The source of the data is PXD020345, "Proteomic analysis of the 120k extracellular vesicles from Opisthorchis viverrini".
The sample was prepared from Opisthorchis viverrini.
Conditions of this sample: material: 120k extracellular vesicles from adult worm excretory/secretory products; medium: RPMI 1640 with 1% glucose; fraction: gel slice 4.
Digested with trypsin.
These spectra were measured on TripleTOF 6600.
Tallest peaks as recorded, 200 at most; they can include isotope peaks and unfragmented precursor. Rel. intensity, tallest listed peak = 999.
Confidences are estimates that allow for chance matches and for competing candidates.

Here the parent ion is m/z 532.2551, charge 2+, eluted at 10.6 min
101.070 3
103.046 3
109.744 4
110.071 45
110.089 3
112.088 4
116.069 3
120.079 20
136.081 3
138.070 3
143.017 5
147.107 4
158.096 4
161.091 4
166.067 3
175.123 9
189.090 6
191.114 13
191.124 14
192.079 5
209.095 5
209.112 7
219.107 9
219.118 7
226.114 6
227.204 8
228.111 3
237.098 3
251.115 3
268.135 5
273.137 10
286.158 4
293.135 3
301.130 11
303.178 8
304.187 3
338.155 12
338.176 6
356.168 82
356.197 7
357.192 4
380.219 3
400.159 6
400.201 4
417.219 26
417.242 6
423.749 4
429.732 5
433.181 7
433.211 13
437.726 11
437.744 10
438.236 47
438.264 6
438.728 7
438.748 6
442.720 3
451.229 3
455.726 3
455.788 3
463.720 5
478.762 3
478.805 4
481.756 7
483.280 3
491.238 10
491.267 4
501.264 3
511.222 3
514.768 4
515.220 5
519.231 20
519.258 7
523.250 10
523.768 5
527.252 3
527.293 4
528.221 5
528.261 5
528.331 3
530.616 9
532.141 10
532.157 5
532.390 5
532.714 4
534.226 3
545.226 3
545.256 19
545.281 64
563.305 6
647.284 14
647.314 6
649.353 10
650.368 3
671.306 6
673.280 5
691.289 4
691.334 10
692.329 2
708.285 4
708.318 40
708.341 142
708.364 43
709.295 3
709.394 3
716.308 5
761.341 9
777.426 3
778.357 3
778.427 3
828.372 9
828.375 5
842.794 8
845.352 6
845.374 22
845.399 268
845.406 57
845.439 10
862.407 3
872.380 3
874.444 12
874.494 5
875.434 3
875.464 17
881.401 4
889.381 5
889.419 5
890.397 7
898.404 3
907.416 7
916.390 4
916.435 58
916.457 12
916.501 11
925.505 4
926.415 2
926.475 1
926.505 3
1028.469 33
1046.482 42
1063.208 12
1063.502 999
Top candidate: FAHYQNQR
Conf.: 98%
Elemental formula: C47H66N16O13 | Theoretical neutral mass: 1062.4995 Da | Precursor error: -3.6 ppm | Bond coverage: 7 of 7 | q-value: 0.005 | Source protein: Ferritin-like protein (X801_05009, A0A1S8WX80) | Protein positions: 66-73 | Species: Opisthorchis viverrini | Measured neutral mass: 1062.496 Da
Labelled peaks: y2 at 303.178, y3 at 417.219, y4 at 545.281, y4^2+ at 273.137, y5 at 708.341, y6 at 845.399, y7 at 916.435, b3 at 356.168, b4 at 519.231, b5 at 647.284, b6 at 761.341, b7 at 889.381, y6-17 at 828.372, b3-18 at 338.155, b4-18^2+ at 251.115, a2 at 191.114, a4 at 491.238, precursor-18^2+ at 523.250, precursor at 1063.502, internal YQNQ at 534.226, immonium Q at 101.070, immonium H at 110.071, immonium F at 120.079